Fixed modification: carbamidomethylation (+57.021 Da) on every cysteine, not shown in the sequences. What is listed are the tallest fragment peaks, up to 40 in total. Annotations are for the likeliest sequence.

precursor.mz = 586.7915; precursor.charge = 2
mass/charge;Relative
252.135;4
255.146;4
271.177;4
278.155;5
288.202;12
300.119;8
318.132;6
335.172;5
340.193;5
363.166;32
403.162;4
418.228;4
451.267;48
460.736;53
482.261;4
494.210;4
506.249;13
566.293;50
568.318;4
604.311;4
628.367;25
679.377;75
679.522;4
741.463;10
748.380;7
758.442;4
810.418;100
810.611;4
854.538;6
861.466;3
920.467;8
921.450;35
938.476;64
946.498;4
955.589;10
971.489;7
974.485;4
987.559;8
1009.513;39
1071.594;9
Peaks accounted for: 288.202 y2, 451.267 y3, 566.293 y4, 679.377 y5, 340.193 y5(2+), 810.418 y6, 938.476 y7, 1009.513 y8, 363.166 b3, 494.210 b4, 271.177 y2-NH3, 920.467 y7-H2O, 921.450 y7-NH3, 460.736 y7-H2O(2+), 335.172 a3
Peptide call: YAQMLDYLR - almost certain
Calculated mass: 1171.5696 Da | Error: -1.0 ppm | Share of listed intensity explained: 76% | Bonds covered: 7 of 8 | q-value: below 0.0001 | Precursor neutral mass: 1171.568 Da

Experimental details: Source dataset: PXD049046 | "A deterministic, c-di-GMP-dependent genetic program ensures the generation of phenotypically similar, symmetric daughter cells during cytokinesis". The analysed material came from Myxococcus xanthus. The peptides come from proteins digested with trypsin. MS/MS on Orbitrap Exploris 480, fragmentation by HCD.